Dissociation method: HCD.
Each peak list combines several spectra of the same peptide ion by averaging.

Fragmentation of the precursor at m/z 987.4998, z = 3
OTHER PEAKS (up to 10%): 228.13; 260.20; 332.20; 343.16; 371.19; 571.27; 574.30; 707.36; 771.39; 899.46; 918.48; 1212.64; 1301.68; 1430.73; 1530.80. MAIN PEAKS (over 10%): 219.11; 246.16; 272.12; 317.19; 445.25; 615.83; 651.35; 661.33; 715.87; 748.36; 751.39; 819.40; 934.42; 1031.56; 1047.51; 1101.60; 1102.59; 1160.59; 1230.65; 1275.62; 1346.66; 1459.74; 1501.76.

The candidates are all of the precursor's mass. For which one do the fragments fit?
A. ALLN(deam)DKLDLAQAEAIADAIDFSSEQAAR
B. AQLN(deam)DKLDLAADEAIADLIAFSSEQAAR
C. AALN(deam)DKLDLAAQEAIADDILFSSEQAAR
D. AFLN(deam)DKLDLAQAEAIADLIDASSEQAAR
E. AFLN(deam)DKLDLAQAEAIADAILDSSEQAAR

Best fit: D

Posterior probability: 0.99
Matched peaks: b2 (219.11) | y2 (246.16) | internal AEA (272.12) | y3 (317.19) | b3 (332.20) | internal AIAD (371.19) | y4 (445.25) | y5 (574.30) | b11++ (615.83) | b12++ (651.35) | y6 (661.33) | b13-NH3++ (707.36) | b13++ (715.87) | y7 (748.36) | b14++ (751.39) | y8 (819.40) | y9 (934.42) | b9 (1031.56) | y10 (1047.51) | b10 (1102.59) | y11 (1160.59) | b11-H2O (1212.64) | b11 (1230.65) | y12 (1275.62) | b12 (1301.68) | y13 (1346.66) | b13 (1430.73) | y14 (1459.74) | b14 (1501.76) | y15 (1530.80)